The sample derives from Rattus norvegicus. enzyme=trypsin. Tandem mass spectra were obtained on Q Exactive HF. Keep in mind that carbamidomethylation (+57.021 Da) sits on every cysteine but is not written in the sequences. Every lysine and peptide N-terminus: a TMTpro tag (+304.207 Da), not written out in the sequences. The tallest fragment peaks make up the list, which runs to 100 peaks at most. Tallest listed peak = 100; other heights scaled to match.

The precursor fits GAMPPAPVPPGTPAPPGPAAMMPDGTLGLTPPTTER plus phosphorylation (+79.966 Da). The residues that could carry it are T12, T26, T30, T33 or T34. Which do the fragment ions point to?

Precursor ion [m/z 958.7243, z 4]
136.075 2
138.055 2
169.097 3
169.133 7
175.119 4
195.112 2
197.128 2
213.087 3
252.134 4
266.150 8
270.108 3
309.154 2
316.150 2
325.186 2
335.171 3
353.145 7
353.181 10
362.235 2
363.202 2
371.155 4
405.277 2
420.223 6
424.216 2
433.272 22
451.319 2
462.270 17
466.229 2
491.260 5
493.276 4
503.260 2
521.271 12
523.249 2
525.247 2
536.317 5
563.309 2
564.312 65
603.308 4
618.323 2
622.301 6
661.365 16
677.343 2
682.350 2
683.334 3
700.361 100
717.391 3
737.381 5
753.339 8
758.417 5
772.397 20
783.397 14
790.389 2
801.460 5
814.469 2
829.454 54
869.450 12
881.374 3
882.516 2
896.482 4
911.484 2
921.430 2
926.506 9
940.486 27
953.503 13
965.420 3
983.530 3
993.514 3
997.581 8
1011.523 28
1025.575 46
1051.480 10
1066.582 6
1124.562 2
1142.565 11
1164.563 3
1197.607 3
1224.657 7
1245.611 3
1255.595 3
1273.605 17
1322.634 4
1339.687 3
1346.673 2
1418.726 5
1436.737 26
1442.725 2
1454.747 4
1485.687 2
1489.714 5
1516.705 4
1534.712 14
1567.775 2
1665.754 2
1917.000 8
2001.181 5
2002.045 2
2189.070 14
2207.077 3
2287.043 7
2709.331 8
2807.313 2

The peptide is GAMPPAPVPPGTPAPPGPAAMMPDGTLGLT(ph)PPTTER, with the modification on T30. Supporting ion data: y5 at 603.308 and y6 at 700.361. Fit: T30, not T33. T30, not T26, is consistent with y7 at 881.374, y9 at 1051.480 and y10 at 1164.563. Judged by y5 at 603.308 and y6 at 700.361, the fit is to T30 and not to T34.

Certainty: confident
Interpreted peaks: y1 = 175.12 | y5 = 603.31 | y6 = 700.36 | y7 = 881.37 | y9 = 1051.48 | y10 = 1164.56 | y12 = 1322.63 | y14 = 1534.71 | y15 = 1665.75 | y22 = 2287.04 | y28 = 2807.31 | b1 = 362.24 | b2 = 433.27 | b3 = 564.31 | b4 = 661.37 | b5 = 758.42 | b6 = 829.45 | b7 = 926.51 | b8 = 1025.58 | y6-H2O = 682.35 | y6-NH3 = 683.33 | y7-H3PO4 = 783.40 | y8-H3PO4 = 896.48 | y9-H3PO4 = 953.50 | y10-H3PO4 = 1066.58 | y12-H3PO4 = 1224.66 | y13-H3PO4 = 1339.69 | y14-H3PO4 = 1436.74 | y14-H2O = 1516.71 | y15-H3PO4 = 1567.78 | y22-H3PO4 = 2189.07 | y28-H3PO4 = 2709.33 | a2 = 405.28 | a3 = 536.32 | a6 = 801.46 | a8 = 997.58 | int PA = 169.10 | int PV-CO = 169.13 | int PP = 195.11 | int PV = 197.13 | int PD = 213.09 | int PPG = 252.13 | int PPA = 266.15 | int PDG = 270.11 | int PPGT = 353.18 | int PPAP = 363.20 | int PDGT = 371.16 | int PAPPG = 420.22 | int PGTPA = 424.22 | int PPAPV = 462.27 | int PPGPAA = 491.26 | int PPGTPA = 521.27 | int PGPAAM = 525.25